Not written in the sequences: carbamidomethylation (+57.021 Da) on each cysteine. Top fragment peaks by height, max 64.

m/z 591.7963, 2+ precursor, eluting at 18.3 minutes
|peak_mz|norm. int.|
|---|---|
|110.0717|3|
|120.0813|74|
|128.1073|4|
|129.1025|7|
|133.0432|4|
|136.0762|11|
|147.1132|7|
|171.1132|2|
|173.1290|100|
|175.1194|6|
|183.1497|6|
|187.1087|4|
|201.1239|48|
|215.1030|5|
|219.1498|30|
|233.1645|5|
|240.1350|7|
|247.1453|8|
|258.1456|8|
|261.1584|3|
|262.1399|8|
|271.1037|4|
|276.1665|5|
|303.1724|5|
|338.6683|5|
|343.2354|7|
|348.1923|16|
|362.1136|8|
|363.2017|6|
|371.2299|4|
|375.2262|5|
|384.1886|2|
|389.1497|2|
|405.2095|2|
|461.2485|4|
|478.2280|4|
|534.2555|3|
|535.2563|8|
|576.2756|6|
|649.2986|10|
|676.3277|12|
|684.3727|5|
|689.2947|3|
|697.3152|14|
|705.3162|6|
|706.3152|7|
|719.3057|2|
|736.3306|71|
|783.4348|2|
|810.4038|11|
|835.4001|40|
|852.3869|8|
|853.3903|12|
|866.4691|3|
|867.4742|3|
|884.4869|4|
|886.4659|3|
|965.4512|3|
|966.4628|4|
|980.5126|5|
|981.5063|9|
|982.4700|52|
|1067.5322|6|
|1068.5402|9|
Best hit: SLFVSNCIDK - confident
Mods: only the fixed ones | Molecular formula: C51H83N13O17S | Precursor error: +2.5 ppm | Explained intensity: 68% | Bonds covered: 8 of 9 | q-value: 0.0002 | From protein: IMP-specific 5'-nucleotidase 1 (ISN1, A0A144A134)
Peak annotations: 120.0813 immonium F; 129.1025 y1-H2O; 133.0432 immonium C(cam); 147.1132 y1; 173.1290 a2; 187.1087 int VS; 201.1239 b2; 219.1498 int FV-CO; 233.1645 int LF-CO; 247.1453 int FV; 261.1584 int LF; 262.1399 y2; 348.1923 b3; 362.1136 int SNC; 375.2262 y3; 389.1497 int CID; 535.2563 y4; 649.2986 y5; 719.3057 y6-NH3; 736.3306 y6; 835.4001 y7; 965.4512 y8-NH3; 982.4700 y8
Probably mixed in: ISGLIYEETR/2 at m/z 590.82, with 175.1194 y1; 258.1456 b3; 276.1665 y2; 371.2299 b4; 405.2095 y3; 534.2555 y4; 697.3152 y5; 810.4038 y6; 980.5126 y8; 1067.5322 y9

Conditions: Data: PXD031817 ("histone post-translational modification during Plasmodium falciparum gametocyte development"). This sample is of Plasmodium falciparum 3D7 origin. The study characterizes histone post-translational modifications in Plasmodium falciparum gametocytes across development. Histones were extracted from early (day 4, stage II), middle (day 8, stage III-IV) and late (day 12, stage V) gametocytes and analysed by mass spectrometry. Sample conditions: strain: 3D7; material: gametocytes; extract: acid-extracted histones, in-gel digest. The digest was prepared with trypsin. Instrument of acquisition: Q Exactive Plus.